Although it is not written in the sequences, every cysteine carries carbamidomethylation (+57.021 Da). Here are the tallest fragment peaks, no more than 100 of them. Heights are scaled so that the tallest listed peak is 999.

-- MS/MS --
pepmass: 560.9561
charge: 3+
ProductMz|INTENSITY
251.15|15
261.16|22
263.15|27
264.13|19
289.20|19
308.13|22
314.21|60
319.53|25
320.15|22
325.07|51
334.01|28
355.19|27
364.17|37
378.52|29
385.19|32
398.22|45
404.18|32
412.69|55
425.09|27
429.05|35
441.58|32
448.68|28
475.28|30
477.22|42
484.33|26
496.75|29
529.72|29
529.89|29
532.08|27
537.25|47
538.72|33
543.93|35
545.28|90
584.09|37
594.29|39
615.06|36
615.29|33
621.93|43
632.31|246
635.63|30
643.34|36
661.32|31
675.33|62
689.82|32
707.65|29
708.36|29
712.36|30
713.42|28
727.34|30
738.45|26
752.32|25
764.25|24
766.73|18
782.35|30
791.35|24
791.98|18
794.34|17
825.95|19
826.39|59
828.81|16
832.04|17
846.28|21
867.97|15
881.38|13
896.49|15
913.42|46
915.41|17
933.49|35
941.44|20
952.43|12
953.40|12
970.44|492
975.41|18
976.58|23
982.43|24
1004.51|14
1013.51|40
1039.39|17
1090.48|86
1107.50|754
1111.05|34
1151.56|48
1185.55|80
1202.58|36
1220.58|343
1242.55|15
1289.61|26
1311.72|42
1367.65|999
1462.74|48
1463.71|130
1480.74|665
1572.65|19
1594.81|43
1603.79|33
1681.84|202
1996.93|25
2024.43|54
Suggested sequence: SLIFLHGSGHSGQGQR 99%
Modified residues: none
Formula: C72H113N25O22
Monoisotopic mass: 1679.8492 Da
Explained intensity: 64%
Bonds covered: 10 of 15
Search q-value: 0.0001
Protein match: Lysophospholipase-like protein 1 (Lyplal1, Q3UFF7)
Position in protein: 24-39
Taxon: Mus musculus
Precursor neutral mass: 1679.846 Da
Specificity: one end was not made by the enzyme
Order not shown by the fragments: S1-L2, G12-R16
Annotation:
545.28	y5
632.31	y6
385.19	y7++
826.39	y8
913.42	y9
970.44	y10
1107.50	y11
1220.58	y12
1367.65	y13
1480.74	y14
314.21	b3
615.29	y6-NH3
952.43	y10-H2O
1090.48	y11-NH3
1202.58	y12-H2O
675.33	y13-H2O++
1462.74	y14-H2O
1463.71	y14-NH3
251.15	int LH
261.16	int IF
398.22	int FLH

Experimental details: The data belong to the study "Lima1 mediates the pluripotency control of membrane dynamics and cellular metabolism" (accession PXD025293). The analysed material came from Mus musculus. Sample details: treatment: proximity-dependent biotinylation of Lima1 interactors; extract: anti-biotin antibody enrichment of biotinylated peptides. Cleavage enzyme: trypsin. Data were collected on timsTOF Pro. Multiply charged fragments may be listed at their singly charged m/z, since the data were charge-deconvoluted.